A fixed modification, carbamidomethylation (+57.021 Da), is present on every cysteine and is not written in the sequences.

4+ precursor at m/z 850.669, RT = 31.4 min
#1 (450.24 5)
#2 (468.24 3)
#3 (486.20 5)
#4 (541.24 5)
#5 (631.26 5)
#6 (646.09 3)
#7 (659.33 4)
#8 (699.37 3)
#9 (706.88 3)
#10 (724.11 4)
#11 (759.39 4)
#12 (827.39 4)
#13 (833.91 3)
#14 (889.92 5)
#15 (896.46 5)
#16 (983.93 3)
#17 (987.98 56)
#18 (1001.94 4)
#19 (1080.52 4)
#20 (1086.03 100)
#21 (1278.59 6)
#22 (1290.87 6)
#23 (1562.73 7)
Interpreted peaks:
b6: 631.26
y6: 759.39
b8: 827.39
y15++: 889.92
y7: 896.46
y17++: 987.98
y19++: 1086.03
y13: 1562.73
Sequences that fit: {"TAEDDVPVSTTIPVPVSESVVEHDHPEEEKK": 0.90}
Theoretical neutral mass: 3398.6365 Da | Share of listed intensity explained: 76% | Bonds covered: 8 of 30 | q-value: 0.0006 | Protein's organism: Arabidopsis thaliana | Observed mass: 3398.647 Da

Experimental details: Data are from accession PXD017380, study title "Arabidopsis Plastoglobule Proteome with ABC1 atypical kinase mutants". The sample derives from Arabidopsis thaliana. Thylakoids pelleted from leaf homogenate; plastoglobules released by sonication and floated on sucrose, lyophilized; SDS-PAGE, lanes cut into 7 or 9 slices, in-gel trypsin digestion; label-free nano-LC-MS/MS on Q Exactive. Protease used: trypsin. The spectra were recorded on Q Exactive.